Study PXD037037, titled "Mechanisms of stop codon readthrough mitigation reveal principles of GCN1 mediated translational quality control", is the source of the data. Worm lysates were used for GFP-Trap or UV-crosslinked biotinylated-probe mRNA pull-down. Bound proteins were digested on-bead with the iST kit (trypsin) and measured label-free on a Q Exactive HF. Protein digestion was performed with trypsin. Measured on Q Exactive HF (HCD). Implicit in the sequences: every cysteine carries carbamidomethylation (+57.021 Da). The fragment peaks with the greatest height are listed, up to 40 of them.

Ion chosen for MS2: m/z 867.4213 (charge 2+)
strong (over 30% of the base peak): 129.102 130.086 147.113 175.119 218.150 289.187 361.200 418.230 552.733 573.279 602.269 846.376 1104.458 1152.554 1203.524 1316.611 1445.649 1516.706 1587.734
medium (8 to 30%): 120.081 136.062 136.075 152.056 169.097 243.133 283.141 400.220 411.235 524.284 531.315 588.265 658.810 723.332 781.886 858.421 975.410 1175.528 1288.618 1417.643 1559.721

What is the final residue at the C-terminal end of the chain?
K, lysine.

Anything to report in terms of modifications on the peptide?
No, none.

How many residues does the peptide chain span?
It contains 16 residues.

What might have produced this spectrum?
FGRPDASDEEVIEAAK
Confidence: almost certain

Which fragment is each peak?
147.113 [y1], 218.150 [y2], 289.187 [y3], 418.230 [y4], 531.315 [y5], 361.200 [b3], 573.279 [b5], 846.376 [b8], 975.410 [b9], 1104.458 [b10], 552.733 [b10++], 1203.524 [b11], 602.269 [b11++], 1316.611 [b12], 658.810 [b12++], 1445.649 [b13], 723.332 [b13++], 1516.706 [b14], 1587.734 [b15], 129.102 [y1-H2O], 130.086 [y1-NH3], 400.220 [y4-H2O], 1175.528 [a11], 1288.618 [a12], 858.421 [precursor-H2O++], 243.133 [int IE], 120.081 [imm(F)]

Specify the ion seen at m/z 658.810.
It is b12++ at m/z 658.810: the first 12 residues (FGRPDASDEEVI), charge 2+.